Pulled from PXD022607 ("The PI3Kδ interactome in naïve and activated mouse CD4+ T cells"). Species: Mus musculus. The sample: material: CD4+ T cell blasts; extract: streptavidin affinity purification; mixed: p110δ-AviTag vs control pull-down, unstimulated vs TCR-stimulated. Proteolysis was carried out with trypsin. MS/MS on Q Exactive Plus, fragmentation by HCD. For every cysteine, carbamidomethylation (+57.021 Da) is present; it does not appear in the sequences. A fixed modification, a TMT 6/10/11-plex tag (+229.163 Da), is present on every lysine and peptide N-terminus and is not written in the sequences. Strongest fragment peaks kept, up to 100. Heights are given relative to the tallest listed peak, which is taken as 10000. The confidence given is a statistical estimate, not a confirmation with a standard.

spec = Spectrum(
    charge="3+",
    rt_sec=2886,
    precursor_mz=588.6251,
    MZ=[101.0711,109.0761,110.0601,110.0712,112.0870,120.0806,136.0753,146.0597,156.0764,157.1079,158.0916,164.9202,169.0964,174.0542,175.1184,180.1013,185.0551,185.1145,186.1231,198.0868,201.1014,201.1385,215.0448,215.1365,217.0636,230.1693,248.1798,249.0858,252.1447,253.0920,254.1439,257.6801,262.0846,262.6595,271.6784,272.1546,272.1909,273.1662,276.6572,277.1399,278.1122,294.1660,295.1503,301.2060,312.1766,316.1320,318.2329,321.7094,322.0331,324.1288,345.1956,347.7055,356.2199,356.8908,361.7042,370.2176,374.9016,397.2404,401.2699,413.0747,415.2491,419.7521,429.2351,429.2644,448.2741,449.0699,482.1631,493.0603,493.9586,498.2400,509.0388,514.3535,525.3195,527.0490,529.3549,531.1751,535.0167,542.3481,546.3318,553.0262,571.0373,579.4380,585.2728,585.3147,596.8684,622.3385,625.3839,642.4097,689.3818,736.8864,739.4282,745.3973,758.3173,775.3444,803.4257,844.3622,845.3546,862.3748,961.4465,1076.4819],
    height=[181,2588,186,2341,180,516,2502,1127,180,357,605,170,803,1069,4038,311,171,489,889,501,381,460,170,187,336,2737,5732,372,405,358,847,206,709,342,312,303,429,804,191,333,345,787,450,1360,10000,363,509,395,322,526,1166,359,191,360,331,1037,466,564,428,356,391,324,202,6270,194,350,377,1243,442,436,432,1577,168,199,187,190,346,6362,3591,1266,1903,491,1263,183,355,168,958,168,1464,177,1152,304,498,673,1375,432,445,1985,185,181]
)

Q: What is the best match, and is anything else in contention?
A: AQIM(+15.99)NVSW(+3.99)SADHR - highly likely, 90%

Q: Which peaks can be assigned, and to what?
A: 175.1184 y1+, 312.1766 y2+, 498.2400 y4+, 585.2728 y5+, 775.3444 y6+, 862.3748 y7+, 961.4465 y8+, 301.2060 b1+, 429.2644 b2+, 542.3481 b3+, 689.3818 b4+, 803.4257 b5+, 157.1079 y1-H2O+, 158.0916 y1-NH3+, 294.1660 y2-H2O+, 295.1503 y2-NH3+, 758.3173 y6-NH3+, 844.3622 y7-H2O+, 845.3546 y7-NH3+, 525.3195 b3-NH3+, 625.3839 b4-CH4SO+, 739.4282 b5-CH4SO+, 401.2699 a2+, 514.3535 a3+, 253.0920 DH internal, 262.0846 M(+15.99)N internal, 278.1122 SW(+3.99) internal, 324.1288 ADH internal, 101.0711 immonium Q, 110.0712 immonium H, 112.0870 immonium R-NH3, 230.1693 whole tag